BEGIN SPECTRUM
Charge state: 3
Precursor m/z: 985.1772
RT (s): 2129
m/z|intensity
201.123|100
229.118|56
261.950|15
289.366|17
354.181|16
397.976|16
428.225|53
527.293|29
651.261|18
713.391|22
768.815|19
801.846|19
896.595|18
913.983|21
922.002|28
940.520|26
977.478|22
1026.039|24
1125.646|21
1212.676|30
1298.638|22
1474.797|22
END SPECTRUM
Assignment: DIINNDGQQIQQLNFSK[+57.0215]NISVVGHSK (confidence 0.40) or other (confidence 0.60)
Observed mass: 2952.510 Da
Marked peaks:
| m/z | ion |
|---|---|
| 201.123 | a2 |
| 229.118 | b2 |
| 354.181 | y3-NH3 |
| 428.225 | y4 |
| 527.293 | y5 |
| 713.391 | y7 |
| 922.002 | y16(2+) |
| 940.520 | y9 |
| 1125.646 | y10 |
| 1212.676 | y11 |

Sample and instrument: This one is from Flavobacterium johnsoniae UW101. The sample: strain: UW101; extract: SDS-PAGE gel bands, trypsin digest. Protein cleavage by trypsin. For these measurements the instrument was Orbitrap Fusion Lumos.